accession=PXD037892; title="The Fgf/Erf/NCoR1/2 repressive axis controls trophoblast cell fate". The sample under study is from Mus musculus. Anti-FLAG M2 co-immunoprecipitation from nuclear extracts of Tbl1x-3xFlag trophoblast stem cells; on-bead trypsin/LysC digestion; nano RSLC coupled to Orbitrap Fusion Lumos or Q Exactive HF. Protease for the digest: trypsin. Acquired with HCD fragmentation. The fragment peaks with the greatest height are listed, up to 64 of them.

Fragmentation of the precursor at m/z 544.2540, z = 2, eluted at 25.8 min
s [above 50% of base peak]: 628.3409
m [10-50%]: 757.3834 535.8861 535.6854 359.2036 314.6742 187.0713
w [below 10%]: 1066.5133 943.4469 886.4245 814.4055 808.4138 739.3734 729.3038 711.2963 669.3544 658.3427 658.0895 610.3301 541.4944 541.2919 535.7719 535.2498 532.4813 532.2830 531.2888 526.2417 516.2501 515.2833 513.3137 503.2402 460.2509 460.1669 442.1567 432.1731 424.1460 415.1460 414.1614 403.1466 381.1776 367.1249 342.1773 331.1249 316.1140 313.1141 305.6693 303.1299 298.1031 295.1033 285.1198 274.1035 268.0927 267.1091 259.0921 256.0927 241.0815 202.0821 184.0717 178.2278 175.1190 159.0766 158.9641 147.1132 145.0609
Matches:
1) GSGEEPATPSR | 99%
Formula: C43H70N14O19
Calculated monoisotopic mass: 1086.4942 Da
Share of listed intensity explained: 74%
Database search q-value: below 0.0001
Protein's organism: Mus musculus
Residues whose order the peaks leave open: G1-S2, P9-S10
Identified fragments: 145.0609: b2; 159.0766: int(GE-CO); 175.1190: y1; 184.0717: b3-H2O; 187.0713: int(GE); 202.0821: b3; 241.0815: int(EE-H2O); 256.0927: int(SGE-H2O); 259.0921: int(EE); 274.1035: int(SGE); 298.1031: int(GEE-H2O); 303.1299: a4; 305.6693: y6-H2O 2+; 313.1141: b4-H2O; 314.6742: y6 2+; 316.1140: int(GEE); 331.1249: b4; 342.1773: y3-NH3; 359.2036: y3; 403.1466: int(SGEE); 432.1731: a5; 442.1567: b5-H2O; 460.1669: b5; 460.2509: y4; 531.2888: y5; 535.2498: precursor-H2O 2+; 610.3301: y6-H2O; 628.3409: y6; 711.2963: b8-H2O; 729.3038: b8; 739.3734: y7-H2O; 757.3834: y7; 886.4245: y8; 943.4469: y9